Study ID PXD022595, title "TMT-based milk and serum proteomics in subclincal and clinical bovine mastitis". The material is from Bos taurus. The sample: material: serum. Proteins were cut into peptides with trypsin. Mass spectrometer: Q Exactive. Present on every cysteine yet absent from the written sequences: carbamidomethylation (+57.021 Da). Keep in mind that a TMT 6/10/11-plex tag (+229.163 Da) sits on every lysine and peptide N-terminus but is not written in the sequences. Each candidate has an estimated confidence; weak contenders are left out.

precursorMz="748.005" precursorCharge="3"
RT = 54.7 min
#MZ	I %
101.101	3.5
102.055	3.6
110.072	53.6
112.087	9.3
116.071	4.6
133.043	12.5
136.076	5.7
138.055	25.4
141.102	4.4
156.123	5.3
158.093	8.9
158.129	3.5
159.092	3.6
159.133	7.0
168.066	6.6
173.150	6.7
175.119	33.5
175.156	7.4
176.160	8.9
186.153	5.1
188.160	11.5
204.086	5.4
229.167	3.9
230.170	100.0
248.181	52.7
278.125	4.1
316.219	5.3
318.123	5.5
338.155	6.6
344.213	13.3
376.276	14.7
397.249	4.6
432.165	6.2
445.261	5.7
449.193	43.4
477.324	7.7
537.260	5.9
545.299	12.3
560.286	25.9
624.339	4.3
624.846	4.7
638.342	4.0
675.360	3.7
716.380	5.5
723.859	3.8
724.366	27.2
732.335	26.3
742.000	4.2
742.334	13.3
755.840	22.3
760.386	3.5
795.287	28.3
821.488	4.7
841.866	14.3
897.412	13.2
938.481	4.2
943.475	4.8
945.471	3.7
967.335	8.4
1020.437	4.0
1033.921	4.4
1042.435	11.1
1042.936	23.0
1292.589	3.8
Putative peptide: NTDGDKWGDACDNCR
P(correct): 99%
Modified residues: only the fixed ones; Molecular formula: C84[13C]8H142N26[15N]2O33S2; Calculated mass: 2240.9945 Da; Explained intensity: 56%; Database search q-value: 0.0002; Species: Bos taurus
Peak identities: 112.09 immonium R-NH3; 133.04 immonium C(cam); 158.09 y1-NH3; 159.09 immonium W; 175.12 y1; 230.17 whole tag; 316.22 a1; 318.12 y2-NH3; 344.21 b1; 432.17 y3-NH3; 445.26 b2; 449.19 y3; 545.30 b6++; 560.29 b3; 638.34 b7++; 724.37 b9++; 732.34 b5; 742.00 precursor-H2O+++; 742.33 precursor-NH3+++; 755.84 y10++; 795.29 y6; 841.87 y12++; 897.41 b12++; 967.34 y8